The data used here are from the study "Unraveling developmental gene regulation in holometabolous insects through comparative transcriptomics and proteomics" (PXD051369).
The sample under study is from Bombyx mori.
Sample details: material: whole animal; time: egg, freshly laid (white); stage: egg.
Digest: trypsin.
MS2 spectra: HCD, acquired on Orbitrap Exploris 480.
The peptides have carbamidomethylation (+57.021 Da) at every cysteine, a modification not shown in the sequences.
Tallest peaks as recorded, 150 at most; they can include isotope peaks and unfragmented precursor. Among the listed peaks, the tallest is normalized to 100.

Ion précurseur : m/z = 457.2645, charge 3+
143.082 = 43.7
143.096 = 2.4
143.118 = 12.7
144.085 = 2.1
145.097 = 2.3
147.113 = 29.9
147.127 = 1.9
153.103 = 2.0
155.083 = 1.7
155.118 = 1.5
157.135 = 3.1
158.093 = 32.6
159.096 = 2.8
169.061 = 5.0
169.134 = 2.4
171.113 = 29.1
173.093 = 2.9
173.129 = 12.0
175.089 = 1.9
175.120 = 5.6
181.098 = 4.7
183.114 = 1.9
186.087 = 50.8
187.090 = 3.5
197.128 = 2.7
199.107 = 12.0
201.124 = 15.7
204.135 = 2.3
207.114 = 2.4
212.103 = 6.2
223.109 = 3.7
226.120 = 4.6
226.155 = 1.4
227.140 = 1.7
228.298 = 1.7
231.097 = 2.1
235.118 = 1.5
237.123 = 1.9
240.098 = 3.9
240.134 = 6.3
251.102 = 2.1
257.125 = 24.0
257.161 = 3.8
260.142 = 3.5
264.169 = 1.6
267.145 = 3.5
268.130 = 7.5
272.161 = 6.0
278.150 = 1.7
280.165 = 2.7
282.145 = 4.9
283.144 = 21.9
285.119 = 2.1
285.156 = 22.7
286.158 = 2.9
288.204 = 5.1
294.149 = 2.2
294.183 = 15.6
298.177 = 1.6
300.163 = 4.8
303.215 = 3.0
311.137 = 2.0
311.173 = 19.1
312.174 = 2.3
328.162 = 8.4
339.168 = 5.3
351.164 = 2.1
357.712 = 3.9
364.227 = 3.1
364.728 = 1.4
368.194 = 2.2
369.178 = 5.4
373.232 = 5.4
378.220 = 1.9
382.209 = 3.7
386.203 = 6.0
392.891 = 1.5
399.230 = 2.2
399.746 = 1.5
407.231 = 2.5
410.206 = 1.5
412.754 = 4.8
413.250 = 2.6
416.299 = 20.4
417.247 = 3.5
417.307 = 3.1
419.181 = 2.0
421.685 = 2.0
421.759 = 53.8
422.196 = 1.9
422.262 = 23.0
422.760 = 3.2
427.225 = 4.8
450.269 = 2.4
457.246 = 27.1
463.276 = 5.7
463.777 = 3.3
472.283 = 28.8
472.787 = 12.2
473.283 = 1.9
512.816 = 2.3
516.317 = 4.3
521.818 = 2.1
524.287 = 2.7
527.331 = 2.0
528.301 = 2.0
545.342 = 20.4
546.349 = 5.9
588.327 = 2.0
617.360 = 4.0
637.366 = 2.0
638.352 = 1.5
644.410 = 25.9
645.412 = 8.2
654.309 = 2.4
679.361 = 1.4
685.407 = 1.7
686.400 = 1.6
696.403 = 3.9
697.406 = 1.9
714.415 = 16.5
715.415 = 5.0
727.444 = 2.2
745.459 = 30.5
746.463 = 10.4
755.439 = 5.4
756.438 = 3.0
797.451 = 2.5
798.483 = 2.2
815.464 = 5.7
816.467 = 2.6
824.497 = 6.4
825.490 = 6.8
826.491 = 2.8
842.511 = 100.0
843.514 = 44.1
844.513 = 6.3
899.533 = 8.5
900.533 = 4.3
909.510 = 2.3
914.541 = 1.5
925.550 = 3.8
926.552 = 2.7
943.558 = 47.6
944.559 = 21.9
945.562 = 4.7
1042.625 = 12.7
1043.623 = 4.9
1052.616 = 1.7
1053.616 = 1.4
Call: AANAVTPTVELRK
Chance of being right: 0.99
Could also be: n/a
PTMs: none
Formula: C59H104N18O19
Calculated monoisotopic mass: 1368.7725 Da
Precursor error: -0.6 ppm
Share of listed intensity explained: 72%
Bonds covered: 11 of 12
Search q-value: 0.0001
Observed mass: 1368.772 Da
Explained peaks: y1+ at 147.113, y2+ at 303.215, y3+ at 416.299, y4+ at 545.342, y5+ at 644.410, y6+ at 745.459, y6++ at 373.232, y7+ at 842.511, y7++ at 421.759, y8+ at 943.558, y8++ at 472.283, y9+ at 1042.625, y9++ at 521.818, b2+ at 143.082, b3+ at 257.125, b4+ at 328.162, y4-H2O+ at 527.331, y4-H2O++ at 264.169, y6-H2O+ at 727.444, y6-H2O++ at 364.227, y7-H2O+ at 824.497, y7-NH3+ at 825.490, y7-H2O++ at 412.754, y7-NH3++ at 413.250, y8-H2O+ at 925.550, y8-H2O++ at 463.276, y9-H2O++ at 512.816, b3-NH3+ at 240.098, b4-NH3+ at 311.137, b5-NH3+ at 410.206, internal-AV-CO at 143.118, internal-AN-CO at 158.093, internal-AV at 171.113, internal-VT-CO at 173.129, internal-TP-H2O at 181.098, internal-VT-H2O at 183.114, internal-AN at 186.087, internal-TP at 199.107, internal-VT at 201.124, internal-AVT at 272.161, internal-VTP-H2O at 280.165, internal-NAV at 285.156, internal-VTP at 298.177, internal-NAVT at 386.203, internal-PTVELR at 696.403, b2+ isotope at 144.085, internal-AN-CO isotope at 159.096, internal-AN isotope at 187.090, internal-NAV isotope at 286.158, y6-H2O++ isotope at 364.728, y7++ isotope at 422.262, y7++ 2nd isotope at 422.760, y8-H2O++ isotope at 463.777, y8++ isotope at 472.787, y4+ isotope at 546.349, y5+ isotope at 645.412, internal-PTVELR isotope at 697.406, y6+ isotope at 746.463, y7-NH3+ isotope at 826.491, y7+ isotope at 843.514, y7+ 2nd isotope at 844.513, y8-H2O+ isotope at 926.552, y8+ isotope at 944.559, y8+ 2nd isotope at 945.562, y9+ isotope at 1043.623